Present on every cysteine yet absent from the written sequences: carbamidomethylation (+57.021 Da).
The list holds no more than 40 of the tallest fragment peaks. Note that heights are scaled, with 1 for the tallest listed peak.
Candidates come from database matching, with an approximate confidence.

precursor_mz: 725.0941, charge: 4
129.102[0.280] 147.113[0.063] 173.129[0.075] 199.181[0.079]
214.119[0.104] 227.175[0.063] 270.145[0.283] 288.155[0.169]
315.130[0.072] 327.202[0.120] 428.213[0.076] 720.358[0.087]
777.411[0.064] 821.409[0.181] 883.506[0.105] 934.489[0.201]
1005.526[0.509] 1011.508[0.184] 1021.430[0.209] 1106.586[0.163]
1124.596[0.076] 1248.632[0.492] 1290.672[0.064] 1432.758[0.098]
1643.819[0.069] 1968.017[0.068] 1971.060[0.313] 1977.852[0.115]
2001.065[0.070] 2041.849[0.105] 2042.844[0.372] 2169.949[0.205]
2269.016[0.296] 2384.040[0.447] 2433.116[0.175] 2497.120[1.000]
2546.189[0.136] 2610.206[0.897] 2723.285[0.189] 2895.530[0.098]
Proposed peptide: SSILLDVKPW[Dioxidation]DDETDM[Oxidation]AKLEECVR
Confidence in the match: 30%
Precursor neutral mass: 2896.347 Da
What each peak is:
129.102[0.280][?] 147.113[0.063][?] 173.129[0.075][?] 199.181[0.079][internal IL-CO]
214.119[0.104][?] 227.175[0.063][internal IL] 270.145[0.283][b3-H2O] 288.155[0.169][b3]
315.130[0.072][?] 327.202[0.120][?] 428.213[0.076][?] 720.358[0.087][?]
777.411[0.064][?] 821.409[0.181][?] 883.506[0.105][?] 934.489[0.201][?]
1005.526[0.509][?] 1011.508[0.184][?] 1021.430[0.209][y16 2+] 1106.586[0.163][?]
1124.596[0.076][?] 1248.632[0.492][?] 1290.672[0.064][?] 1432.758[0.098][?]
1643.819[0.069][?] 1968.017[0.068][?] 1971.060[0.313][?] 1977.852[0.115][y16-CH4SO]
2001.065[0.070][?] 2041.849[0.105][y16] 2042.844[0.372][?] 2169.949[0.205][y17]
2269.016[0.296][y18] 2384.040[0.447][y19] 2433.116[0.175][y20-CH4SO] 2497.120[1.000][y20]
2546.189[0.136][?] 2610.206[0.897][y21] 2723.285[0.189][?] 2895.530[0.098][?]

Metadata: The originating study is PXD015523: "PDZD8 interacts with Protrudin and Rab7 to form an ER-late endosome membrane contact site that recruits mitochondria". Species: Homo sapiens. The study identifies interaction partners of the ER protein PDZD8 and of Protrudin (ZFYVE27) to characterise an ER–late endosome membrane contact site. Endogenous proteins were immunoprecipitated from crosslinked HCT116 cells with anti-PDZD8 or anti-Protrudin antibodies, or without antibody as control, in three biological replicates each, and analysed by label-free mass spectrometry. Conditions of this sample: strain: HCT116; material: cells; treatment: DSP crosslinking; extract: immunoprecipitation, on-bead tryptic digest. The protease used was trypsin. Data were collected on Q Exactive Plus. Processing: isotope clusters collapsed and converted to charge 1; other peaks left as measured.